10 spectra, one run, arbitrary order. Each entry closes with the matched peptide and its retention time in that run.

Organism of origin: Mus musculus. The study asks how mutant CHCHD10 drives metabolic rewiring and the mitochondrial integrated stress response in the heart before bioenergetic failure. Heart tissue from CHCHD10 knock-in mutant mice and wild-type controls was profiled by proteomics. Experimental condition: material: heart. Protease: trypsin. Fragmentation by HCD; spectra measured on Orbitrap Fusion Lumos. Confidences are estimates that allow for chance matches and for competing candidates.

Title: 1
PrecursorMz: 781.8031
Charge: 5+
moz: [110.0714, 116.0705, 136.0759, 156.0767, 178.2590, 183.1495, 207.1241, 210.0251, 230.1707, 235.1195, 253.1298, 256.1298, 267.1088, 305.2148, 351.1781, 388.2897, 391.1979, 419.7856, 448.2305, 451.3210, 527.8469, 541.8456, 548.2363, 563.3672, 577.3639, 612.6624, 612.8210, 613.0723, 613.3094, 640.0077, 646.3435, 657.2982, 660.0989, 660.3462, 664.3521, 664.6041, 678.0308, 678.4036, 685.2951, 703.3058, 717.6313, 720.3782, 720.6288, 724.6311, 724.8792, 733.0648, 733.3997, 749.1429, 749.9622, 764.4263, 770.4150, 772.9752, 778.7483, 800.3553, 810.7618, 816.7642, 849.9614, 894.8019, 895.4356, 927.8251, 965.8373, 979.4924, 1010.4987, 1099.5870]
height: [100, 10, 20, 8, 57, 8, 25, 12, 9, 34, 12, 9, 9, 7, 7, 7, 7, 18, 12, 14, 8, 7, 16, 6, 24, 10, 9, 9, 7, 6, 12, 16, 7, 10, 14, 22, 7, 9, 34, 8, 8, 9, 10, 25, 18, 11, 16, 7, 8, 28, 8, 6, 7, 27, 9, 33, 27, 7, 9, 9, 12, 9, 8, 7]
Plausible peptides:
#1 (+304.21)-TK(+304.21)PFAW(+15.99)GDGNHTLFHNPHVNPLPTGYEHP - 85%
Annotation:
imm(H) 110.07
y1 116.07
imm(Y) 136.08
y2-H2O 235.12
y2 253.13
internal PTG 256.13
internal EH 267.11
cleaved tag 305.21
internal HVN 351.18
b2 2+ 419.79
internal NPHV 448.23
b4 2+ 541.85
internal PTGYE 548.24
b5 2+ 577.36
b11 3+ 612.66
b12 3+ 646.34
b6 2+ 678.40
y6-H2O 685.30
y6 703.31
b14 3+ 733.06
b14 3+ M+1 733.40
b8 2+ 764.43
b15 3+ 778.75
y7 800.36
b16 3+ 816.76
b10 2+ 849.96
b18 3+ 894.80
y8-H2O 895.44
b19 3+ 927.83
b20 3+ 965.84
y9 1010.50
tR = 60.0 min

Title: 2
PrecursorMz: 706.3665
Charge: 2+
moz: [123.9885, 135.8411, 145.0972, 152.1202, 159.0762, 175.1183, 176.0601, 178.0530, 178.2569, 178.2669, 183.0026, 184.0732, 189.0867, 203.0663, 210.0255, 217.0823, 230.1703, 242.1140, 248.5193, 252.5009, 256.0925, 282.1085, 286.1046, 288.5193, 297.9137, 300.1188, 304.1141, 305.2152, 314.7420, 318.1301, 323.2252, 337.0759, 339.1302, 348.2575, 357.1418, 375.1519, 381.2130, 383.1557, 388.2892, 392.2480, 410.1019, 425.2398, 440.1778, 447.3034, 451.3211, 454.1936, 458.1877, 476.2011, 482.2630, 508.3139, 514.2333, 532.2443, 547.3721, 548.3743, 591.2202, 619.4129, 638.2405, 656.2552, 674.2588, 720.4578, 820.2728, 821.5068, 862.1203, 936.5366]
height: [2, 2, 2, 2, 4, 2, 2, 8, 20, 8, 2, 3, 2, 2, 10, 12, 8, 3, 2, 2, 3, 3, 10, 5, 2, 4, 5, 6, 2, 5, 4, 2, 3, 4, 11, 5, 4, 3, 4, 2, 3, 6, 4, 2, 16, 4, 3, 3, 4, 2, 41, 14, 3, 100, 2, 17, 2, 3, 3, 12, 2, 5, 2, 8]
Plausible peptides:
#1 TDSATDTTAPK(+304.21) - 99%
Annotation:
internal SA 159.08
a2 189.09
internal DS 203.07
b2 217.08
b3-H2O 286.10
internal TDT-H2O 300.12
b3 304.11
cleaved tag 305.22
internal TDT 318.13
b4-H2O 357.14
b4 375.15
y1 451.32
b5-H2O 458.19
b5 476.20
y2 548.37
y3 619.41
b7-H2O 674.26
y4 720.46
y5 821.51
y6 936.54
tR = 12.9 min

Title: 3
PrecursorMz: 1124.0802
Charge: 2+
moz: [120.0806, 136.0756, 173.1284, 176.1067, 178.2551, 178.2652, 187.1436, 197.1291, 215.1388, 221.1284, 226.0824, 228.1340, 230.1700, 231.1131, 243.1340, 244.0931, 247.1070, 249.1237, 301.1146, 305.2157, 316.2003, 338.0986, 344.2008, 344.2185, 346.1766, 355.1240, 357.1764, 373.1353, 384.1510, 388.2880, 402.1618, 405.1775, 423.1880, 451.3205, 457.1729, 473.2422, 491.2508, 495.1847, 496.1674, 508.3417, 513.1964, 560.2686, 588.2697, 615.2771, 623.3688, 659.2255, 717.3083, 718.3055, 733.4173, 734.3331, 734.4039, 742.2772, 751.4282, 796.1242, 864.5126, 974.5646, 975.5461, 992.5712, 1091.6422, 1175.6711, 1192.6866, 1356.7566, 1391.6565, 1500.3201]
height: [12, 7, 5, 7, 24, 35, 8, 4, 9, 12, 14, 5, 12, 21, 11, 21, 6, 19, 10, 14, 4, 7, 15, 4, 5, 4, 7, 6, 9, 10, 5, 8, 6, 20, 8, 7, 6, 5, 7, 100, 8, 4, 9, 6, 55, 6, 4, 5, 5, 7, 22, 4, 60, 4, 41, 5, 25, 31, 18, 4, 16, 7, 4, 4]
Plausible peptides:
#1 FTIENEGTYTVQIQDGK(+304.21) - 99%
Annotation:
imm(F) 120.08
imm(Y) 136.08
internal TI-CO 187.14
internal TI-H2O 197.13
internal TI 215.14
a2 221.13
internal EN-H2O 226.08
internal VQ 228.13
b2-H2O 231.11
internal IE 243.13
internal EN 244.09
b2 249.12
internal NEG 301.11
cleaved tag 305.22
b3-H2O 344.20
internal ENE-H2O 355.12
internal IEN 357.18
internal ENE 373.14
internal NEGT 402.16
internal GTYT 423.19
y1 451.32
b4-H2O 473.24
b4 491.25
y2 508.34
b5-NH3 588.27
y3 623.37
b6-NH3 717.31
y4-H2O 733.42
b6 734.33
y4-NH3 734.40
y4 751.43
y5 864.51
y6-H2O 974.56
y6-NH3 975.55
y6 992.57
y7 1091.64
y8-NH3 1175.67
y8 1192.69
tR = 59.0 min

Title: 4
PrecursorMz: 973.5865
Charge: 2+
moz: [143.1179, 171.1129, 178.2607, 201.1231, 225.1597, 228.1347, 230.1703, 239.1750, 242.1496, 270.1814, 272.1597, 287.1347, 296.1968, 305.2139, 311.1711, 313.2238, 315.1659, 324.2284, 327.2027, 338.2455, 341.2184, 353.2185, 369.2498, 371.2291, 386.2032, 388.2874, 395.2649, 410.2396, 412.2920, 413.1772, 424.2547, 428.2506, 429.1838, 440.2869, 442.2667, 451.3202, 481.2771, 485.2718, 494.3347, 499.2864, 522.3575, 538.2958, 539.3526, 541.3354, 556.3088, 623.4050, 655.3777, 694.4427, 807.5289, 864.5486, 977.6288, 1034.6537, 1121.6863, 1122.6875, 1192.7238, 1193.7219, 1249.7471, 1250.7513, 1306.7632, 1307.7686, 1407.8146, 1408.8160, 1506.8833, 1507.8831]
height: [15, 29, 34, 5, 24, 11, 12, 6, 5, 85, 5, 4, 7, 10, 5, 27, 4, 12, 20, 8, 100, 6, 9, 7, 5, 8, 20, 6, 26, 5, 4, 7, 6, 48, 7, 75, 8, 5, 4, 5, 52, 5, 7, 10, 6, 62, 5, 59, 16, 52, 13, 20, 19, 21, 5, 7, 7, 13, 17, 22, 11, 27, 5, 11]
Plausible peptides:
#1 GLVAVVTGGASGLGLATAK(+304.21) - 99%
Annotation:
a2 143.12
b2 171.11
internal VT 201.12
internal GLG 228.13
internal GLA 242.15
b3 270.18
internal TGGA 287.13
cleaved tag 305.21
a4 313.22
internal VTGG 315.17
b4 341.22
internal VAVV 369.25
internal AVVT 371.23
a5 412.29
b5 440.29
y1 451.32
y2 522.36
b6 539.35
y3 623.41
y4 694.44
y5 807.53
y6 864.55
y7 977.63
y8 1034.65
y9 1121.69
y9 M+1 1122.69
y10 1192.72
y10 M+1 1193.72
y11 1249.75
y12 1306.76
y12 M+1 1307.77
y13 1407.81
y14 1506.88
tR = 78.8 min

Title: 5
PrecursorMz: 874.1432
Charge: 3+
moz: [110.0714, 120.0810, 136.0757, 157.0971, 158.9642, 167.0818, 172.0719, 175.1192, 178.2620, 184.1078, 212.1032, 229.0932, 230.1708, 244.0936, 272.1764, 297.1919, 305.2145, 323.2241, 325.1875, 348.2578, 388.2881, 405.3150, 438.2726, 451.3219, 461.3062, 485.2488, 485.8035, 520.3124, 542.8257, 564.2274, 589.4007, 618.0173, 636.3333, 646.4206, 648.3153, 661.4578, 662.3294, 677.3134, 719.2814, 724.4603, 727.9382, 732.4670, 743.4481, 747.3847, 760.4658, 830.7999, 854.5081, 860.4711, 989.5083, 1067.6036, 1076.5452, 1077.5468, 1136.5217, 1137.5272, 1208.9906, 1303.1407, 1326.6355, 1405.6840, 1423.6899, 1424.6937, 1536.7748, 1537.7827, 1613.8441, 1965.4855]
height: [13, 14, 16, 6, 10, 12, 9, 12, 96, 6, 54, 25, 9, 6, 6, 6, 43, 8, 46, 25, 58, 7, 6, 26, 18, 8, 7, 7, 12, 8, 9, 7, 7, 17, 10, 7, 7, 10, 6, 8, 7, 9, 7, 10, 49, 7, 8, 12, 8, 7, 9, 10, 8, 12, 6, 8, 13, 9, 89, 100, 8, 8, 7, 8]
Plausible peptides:
#1 NGGVK(+304.21)PNIIPSYSELVYYFR - 99%
Annotation:
imm(F) 120.08
imm(Y) 136.08
b2 172.07
y1 175.12
b3 229.09
cleaved tag 305.21
internal PNI 325.19
internal PNII 438.27
y3 485.25
b8 2+ 542.83
internal PSYSE 564.23
internal GVK(+304.21) 589.40
internal GGVK(+304.21) 646.42
y4 648.32
internal PSYSEL 677.31
a5 732.47
y5 747.38
b5 760.47
y6 860.47
y7 989.51
y8 1076.55
y8 M+1 1077.55
y10 1326.64
y11-H2O 1405.68
y11 1423.69
y11 M+1 1424.69
y12 1536.77
y12 M+1 1537.78
tR = 98.1 min

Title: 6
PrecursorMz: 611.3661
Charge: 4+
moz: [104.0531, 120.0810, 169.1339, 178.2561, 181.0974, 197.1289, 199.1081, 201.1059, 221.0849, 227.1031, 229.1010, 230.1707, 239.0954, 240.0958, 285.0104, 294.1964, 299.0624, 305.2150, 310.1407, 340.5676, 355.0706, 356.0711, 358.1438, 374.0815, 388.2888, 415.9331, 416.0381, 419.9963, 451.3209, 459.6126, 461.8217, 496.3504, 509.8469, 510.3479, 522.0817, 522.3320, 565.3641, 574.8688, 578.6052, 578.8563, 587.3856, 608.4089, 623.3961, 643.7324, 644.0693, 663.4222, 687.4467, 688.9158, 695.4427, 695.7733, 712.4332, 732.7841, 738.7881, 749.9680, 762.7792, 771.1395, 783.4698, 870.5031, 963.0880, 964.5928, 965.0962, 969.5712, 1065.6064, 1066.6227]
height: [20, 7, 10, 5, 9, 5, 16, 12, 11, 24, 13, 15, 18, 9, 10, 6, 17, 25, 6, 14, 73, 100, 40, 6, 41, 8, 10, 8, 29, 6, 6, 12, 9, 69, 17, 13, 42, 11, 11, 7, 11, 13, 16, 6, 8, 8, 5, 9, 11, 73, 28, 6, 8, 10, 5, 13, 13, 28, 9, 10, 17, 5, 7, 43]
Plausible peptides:
#1 MPEPGK(+304.21)K(+304.21)PVSAFNK(+304.21) - 99%
Annotation:
imm(M) 104.05
imm(F) 120.08
a2 201.11
b2 229.10
cleaved tag 305.22
b3 358.14
y1 451.32
b7 3+ 459.61
y11 4+ 522.08
y11 4+ M+1 522.33
y2 565.36
y13 4+ 578.61
y13 4+ M+1 578.86
internal PGK(+304.21) 587.39
y10 3+ 663.42
b7 2+ 688.92
y11 3+ 695.77
y3 712.43
y12 3+ 738.79
y8 2+ 749.97
y13 3+ 771.14
y4 783.47
y5 870.50
y6 969.57
y7 1066.62
tR = 43.3 min

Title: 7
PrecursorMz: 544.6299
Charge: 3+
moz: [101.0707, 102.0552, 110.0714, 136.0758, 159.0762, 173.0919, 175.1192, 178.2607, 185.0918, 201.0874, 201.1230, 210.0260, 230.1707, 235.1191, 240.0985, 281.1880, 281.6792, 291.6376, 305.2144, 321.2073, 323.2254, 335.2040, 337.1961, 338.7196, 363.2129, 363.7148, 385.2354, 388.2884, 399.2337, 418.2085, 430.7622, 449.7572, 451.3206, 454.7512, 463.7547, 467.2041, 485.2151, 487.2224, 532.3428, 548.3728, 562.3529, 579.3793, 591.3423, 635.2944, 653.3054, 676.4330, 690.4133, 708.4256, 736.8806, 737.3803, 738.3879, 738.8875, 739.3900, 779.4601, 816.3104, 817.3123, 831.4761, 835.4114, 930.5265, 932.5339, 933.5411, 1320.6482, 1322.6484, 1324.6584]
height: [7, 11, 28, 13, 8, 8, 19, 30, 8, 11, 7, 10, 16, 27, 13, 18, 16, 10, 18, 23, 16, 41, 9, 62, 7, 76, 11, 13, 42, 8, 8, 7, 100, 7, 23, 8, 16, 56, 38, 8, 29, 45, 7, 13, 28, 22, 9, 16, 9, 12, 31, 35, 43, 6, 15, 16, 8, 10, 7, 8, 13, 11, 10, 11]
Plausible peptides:
#1 PHSYPALSAEQK(+304.21) - 99%
Annotation:
imm(Q) 101.07
imm(E) 102.06
imm(H) 110.07
imm(Y) 136.08
b2 235.12
y2-NH3 2+ 281.68
b5 2+ 291.64
cleaved tag 305.21
b8-H2O 2+ 418.21
y1 451.32
b4-H2O 467.20
b4 485.22
y2-NH3 562.35
y2 579.38
b6-H2O 635.29
b6 653.31
y3-H2O 690.41
y3 708.43
y4 779.46
b8-H2O 835.41
tR = 24.2 min

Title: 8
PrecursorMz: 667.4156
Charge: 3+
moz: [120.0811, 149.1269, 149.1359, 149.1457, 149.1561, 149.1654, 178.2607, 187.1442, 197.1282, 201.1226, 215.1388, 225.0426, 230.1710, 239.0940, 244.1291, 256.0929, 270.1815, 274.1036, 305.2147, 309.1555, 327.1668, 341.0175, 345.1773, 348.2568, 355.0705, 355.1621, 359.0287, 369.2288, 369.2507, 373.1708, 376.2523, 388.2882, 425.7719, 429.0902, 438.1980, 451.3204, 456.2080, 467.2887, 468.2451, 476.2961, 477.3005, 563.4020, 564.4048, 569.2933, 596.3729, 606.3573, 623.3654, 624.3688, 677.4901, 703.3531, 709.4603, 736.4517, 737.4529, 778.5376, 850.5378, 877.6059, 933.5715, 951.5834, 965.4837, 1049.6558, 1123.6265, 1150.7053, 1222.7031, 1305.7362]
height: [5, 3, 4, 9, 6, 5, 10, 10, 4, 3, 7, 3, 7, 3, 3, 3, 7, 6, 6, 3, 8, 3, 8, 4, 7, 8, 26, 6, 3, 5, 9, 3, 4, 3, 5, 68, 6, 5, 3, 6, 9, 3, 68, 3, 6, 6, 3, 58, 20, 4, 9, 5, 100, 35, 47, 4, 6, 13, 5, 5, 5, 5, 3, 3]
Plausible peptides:
#1 (+304.21)-ATFIITN(+0.98)GVTLLK(+304.21) - 95%
Annotation:
imm(F) 120.08
internal IT-CO 187.14
internal IT-H2O 197.13
internal VT 201.12
internal IT 215.14
internal TN(+0.98)G-H2O 256.09
internal TN(+0.98)G 274.10
cleaved tag 305.21
a1 348.26
internal TN(+0.98)GV 373.17
b1 376.25
y1 451.32
b2 477.30
y2 564.40
a3 596.37
b3-H2O 606.36
b3 624.37
y3 677.49
a4 709.46
b4 737.45
y4 778.54
b5 850.54
y5 877.61
b6-H2O 933.57
b6 951.58
y7 1049.66
b8 1123.63
y8 1150.71
b9 1222.70
b10-H2O 1305.74
tR = 91.4 min

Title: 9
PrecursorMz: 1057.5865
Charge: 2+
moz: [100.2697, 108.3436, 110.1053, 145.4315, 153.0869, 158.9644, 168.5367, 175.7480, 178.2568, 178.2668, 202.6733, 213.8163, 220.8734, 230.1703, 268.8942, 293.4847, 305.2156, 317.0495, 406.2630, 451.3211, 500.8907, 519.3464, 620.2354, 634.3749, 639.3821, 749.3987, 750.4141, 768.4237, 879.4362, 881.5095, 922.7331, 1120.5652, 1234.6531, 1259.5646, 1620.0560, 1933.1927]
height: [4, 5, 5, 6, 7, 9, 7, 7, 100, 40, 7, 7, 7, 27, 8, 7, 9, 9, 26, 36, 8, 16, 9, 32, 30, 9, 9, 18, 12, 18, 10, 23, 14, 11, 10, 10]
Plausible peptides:
#1 (+304.21)-TLN(+0.98)DELEIIEGMK(+304.21) - 99%
Annotation:
cleaved tag 305.22
b1 406.26
y1 451.32
b2 519.35
b3 634.37
y3 639.38
b4 749.40
y4-H2O 750.41
y4 768.42
y5 881.51
b7 1120.57
tR = 91.2 min

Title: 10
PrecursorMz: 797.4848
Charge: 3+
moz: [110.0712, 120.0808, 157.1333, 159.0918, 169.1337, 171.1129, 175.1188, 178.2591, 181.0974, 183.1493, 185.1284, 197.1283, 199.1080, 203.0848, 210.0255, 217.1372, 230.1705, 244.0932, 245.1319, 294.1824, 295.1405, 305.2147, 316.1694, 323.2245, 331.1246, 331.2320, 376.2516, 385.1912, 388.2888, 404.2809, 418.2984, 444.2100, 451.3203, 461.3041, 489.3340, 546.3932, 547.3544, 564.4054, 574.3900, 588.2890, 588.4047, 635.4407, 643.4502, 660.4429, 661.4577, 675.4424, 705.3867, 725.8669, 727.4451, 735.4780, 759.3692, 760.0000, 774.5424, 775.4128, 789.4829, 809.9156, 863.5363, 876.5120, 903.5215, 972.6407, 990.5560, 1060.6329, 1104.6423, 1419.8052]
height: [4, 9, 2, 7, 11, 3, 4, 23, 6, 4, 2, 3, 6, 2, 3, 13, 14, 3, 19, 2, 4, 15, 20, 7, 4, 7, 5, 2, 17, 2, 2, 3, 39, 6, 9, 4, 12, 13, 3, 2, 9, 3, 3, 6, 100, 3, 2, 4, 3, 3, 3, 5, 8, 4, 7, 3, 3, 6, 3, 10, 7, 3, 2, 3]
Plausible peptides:
#1 LMALSNEIK(+304.21)NPTIPLK(+304.21) - 99%
Annotation:
internal AL-CO 157.13
internal PT-CO 171.11
internal PT-H2O 181.10
internal AL 185.13
internal PT 199.11
internal MA 203.08
a2 217.14
internal NE 244.09
b2 245.13
cleaved tag 305.21
b3 316.17
internal SNE 331.12
y3 2+ 331.23
internal LSNE 444.21
y1 451.32
y2-H2O 546.39
internal K(+304.21)N 547.35
y2 564.41
y3-H2O 643.45
y3 661.46
b7 759.37
y8 2+ 760.00
y4 774.54
internal NEIK(+304.21) 789.48
y6 972.64
tR = 73.3 min